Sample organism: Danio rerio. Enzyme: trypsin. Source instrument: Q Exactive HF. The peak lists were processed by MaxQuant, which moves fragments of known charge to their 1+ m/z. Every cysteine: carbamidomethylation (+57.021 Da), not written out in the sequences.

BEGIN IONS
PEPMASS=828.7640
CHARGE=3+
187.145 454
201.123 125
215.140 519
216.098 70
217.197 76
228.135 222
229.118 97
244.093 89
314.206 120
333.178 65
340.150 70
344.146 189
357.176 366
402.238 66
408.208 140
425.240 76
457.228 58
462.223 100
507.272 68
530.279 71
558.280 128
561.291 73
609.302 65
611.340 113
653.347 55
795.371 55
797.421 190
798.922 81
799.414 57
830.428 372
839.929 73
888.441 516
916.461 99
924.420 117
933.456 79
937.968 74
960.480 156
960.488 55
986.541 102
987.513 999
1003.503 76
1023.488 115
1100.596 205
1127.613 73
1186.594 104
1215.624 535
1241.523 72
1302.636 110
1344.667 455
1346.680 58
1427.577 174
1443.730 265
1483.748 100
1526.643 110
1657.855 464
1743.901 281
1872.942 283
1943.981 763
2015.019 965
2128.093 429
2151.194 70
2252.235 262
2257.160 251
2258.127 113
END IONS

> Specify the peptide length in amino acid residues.
Peptide length = 22 residues.

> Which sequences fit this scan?
INELAAEFIARPQNQEVVEGEK - 99%

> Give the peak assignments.
ion	m/z
y3	333.178
y4	462.223
y5	561.291
y13	1483.748
y14^2	798.922
y15	1743.901
y16	1872.942
y17	1943.981
y18	2015.019
y19	2128.093
y20	2257.160
b2	228.135
b3	357.176
b8	888.441
b3-NH3	340.150
b15-NH3^2	839.929
b18-NH3^2	1003.503
EVVE internal	457.228

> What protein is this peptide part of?
Titin isoform X1 (ttn.2, A0AC58GHF7), residues 11186 to 11207.

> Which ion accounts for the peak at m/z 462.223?
The peak at m/z 462.223 is assigned to y4, which represents the last 4 residues (EGEK), charge 1+.